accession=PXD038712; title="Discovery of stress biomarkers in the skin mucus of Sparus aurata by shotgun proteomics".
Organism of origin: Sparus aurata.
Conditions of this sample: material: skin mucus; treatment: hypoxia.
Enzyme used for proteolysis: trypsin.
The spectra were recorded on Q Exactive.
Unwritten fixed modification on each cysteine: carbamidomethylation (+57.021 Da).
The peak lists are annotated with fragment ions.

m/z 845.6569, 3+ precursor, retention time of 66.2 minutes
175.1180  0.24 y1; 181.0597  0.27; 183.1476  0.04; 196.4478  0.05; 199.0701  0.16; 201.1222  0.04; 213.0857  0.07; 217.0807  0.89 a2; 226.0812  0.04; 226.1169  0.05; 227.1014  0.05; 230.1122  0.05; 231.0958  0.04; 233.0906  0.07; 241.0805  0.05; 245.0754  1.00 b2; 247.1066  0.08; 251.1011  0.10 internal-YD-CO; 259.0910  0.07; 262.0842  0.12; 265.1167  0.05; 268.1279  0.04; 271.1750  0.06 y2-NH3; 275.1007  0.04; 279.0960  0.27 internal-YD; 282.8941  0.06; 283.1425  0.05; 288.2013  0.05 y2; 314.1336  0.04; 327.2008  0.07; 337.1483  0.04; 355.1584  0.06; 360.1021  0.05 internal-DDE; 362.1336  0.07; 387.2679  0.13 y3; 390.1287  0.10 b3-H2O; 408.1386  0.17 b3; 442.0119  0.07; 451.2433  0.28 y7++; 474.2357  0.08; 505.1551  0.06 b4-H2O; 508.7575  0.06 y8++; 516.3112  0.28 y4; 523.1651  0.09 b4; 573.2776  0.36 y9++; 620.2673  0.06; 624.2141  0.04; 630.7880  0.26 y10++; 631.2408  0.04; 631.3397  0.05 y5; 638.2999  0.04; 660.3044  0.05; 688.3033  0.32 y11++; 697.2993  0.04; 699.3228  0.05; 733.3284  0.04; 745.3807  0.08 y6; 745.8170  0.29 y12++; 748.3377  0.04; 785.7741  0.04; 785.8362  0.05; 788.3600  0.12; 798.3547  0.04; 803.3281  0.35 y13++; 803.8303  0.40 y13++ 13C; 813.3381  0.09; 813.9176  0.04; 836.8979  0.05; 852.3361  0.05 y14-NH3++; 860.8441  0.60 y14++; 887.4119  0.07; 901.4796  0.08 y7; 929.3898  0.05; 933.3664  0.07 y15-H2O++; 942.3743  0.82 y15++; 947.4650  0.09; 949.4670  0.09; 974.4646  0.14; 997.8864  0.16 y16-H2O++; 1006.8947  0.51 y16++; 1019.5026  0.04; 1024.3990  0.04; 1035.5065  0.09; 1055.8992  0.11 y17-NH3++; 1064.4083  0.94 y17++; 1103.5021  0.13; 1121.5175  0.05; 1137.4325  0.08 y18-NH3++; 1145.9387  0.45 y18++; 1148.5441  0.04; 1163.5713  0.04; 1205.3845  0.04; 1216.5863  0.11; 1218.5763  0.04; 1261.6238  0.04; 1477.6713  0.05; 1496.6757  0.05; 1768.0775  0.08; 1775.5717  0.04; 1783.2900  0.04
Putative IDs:
1. DEYDEYDDDDDEDRNDEVIR | 0.99
Modified residues: none | Formula: C101H143N27O50 | Theoretical neutral mass: 2533.9477 Da | Explained intensity: 70% | Organism: Sparus aurata | Observed mass: 2533.949 Da